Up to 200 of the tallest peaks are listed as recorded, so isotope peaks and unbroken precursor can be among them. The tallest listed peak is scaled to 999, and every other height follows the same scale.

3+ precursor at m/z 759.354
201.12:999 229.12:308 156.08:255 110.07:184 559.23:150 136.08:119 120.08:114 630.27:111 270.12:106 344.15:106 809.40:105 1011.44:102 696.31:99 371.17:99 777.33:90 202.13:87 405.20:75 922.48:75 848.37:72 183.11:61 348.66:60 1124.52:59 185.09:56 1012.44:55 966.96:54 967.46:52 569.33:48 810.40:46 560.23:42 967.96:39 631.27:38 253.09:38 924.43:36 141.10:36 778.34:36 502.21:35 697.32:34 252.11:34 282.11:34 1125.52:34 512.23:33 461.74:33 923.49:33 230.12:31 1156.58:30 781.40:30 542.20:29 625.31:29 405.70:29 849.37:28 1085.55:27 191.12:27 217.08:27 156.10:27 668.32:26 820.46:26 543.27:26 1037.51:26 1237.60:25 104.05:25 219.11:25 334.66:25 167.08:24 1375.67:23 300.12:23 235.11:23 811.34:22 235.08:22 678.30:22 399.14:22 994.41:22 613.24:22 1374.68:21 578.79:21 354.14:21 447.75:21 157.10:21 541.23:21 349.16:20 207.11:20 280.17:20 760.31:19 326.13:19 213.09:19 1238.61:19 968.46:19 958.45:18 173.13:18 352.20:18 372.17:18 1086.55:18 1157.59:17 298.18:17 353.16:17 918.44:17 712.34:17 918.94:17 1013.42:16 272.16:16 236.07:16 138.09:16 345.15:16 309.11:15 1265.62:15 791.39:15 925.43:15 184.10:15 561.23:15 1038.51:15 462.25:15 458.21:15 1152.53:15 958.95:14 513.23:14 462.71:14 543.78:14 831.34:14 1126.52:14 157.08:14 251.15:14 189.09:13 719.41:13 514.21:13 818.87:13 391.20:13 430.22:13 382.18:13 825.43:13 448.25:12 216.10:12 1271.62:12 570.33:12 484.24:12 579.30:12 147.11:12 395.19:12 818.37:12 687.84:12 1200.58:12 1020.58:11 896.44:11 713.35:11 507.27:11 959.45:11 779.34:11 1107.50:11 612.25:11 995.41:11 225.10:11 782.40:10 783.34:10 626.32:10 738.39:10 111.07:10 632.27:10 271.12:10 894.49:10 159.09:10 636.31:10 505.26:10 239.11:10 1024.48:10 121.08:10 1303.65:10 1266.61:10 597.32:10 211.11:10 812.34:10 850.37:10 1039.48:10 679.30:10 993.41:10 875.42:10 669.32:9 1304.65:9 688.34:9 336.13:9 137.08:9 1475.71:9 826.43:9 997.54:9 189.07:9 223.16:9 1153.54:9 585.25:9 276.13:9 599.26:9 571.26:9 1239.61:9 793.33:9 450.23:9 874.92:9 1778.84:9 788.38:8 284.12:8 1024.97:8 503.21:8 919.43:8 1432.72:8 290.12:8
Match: DLDPSLC[+57.0215]THLIYAFAGMTNH (99%)
PTMs: carbamidomethylation on C7; Formula: C100H150N26O31S2; Monoisotopic mass: 2275.0402 Da; Cleavages seen: 18 of 19; From protein: Chitotriosidase-1 (CHIT1, Q13231); Protein's organism: Homo sapiens; Stretches of unproven order: D1-L2
Matched peaks:
y1 156.08
y2 270.12
y3 371.17
y4 502.21
y5 559.23
y6 630.27
y7 777.33
y8 848.37
y9 1011.44
y10 1124.52
y11 1237.60
y12(2+) 687.84
y13 1475.71
y14(2+) 818.37
y15(2+) 874.92
y16(2+) 918.44
y17(2+) 966.96
y18(2+) 1024.48
b2 229.12
b3 344.15
b10 1152.53
b11 1265.62
y2-18 252.11
y2-17 253.09
y3-18 353.16
y5-17 542.20
y6-18 612.25
y6-17 613.24
y8-17 831.34
y9-17 994.41
y10-17 1107.50
y17-17(2+) 958.45
b2-18 211.11
b3-18 326.13
b7-18 783.34
a2 201.12
internal PS-28 157.10
internal PS-18 167.08
internal PS 185.09
internal GM 189.07
internal AF-28 191.12
internal YA-28 207.11
internal DP 213.09
internal TN 216.10
internal AF 219.11
internal HL-28 223.16
internal YA 235.11
internal TH 239.11
internal HL 251.15
internal FAG 276.13
internal PSL-18 280.17
internal DPS-18 282.11
internal GMT 290.12
internal PSL 298.18
internal DPS 300.12
internal THL 352.20
internal YAF 382.18
internal C[+57.0215]TH 399.14
internal LC[+57.0215]TH 512.23
internal PSLC[+57.0215]TH 696.31
immonium M 104.05
immonium H 110.07
immonium F 120.08
immonium Y 136.08
immonium H isotope 111.07
immonium F isotope 121.08
immonium Y isotope 137.08
y1 isotope 157.08
a2 isotope 202.13
b2 isotope 230.12
y2 isotope 271.12
b3 isotope 345.15
y3 isotope 372.17
y4 isotope 503.21
internal LC[+57.0215]TH isotope 513.23
y5 isotope 560.23
y6 isotope 631.27
y12(2+) isotope 688.34
internal PSLC[+57.0215]TH isotope 697.32
y7 isotope 778.34
y7 2nd isotope 779.34
y14(2+) isotope 818.87
y8 isotope 849.37
y8 2nd isotope 850.37
y15(2+) isotope 875.42
y16(2+) isotope 918.94
y17-17(2+) isotope 958.95
y17-17(2+) 2nd isotope 959.45
y17(2+) isotope 967.46
y17(2+) 2nd isotope 967.96
y17(2+) 3rd isotope 968.46
y9-17 isotope 995.41
y9 isotope 1012.44
y18(2+) isotope 1024.97
y10 isotope 1125.52
b10 isotope 1153.54
y11 isotope 1238.61
y11 2nd isotope 1239.61

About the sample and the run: Sample from Homo sapiens. Label-free quantitative proteomics of cerebrospinal fluid from patients with neuronopathic (type 3) Gaucher disease compared with age-matched controls, to find markers of brain pathology. Each subject's CSF was injected in technical triplicate. Experimental condition: material: cerebrospinal fluid; method: label-free nanoLC-MS/MS, Q Exactive DDA Top12. Precursor fragmentation: HCD.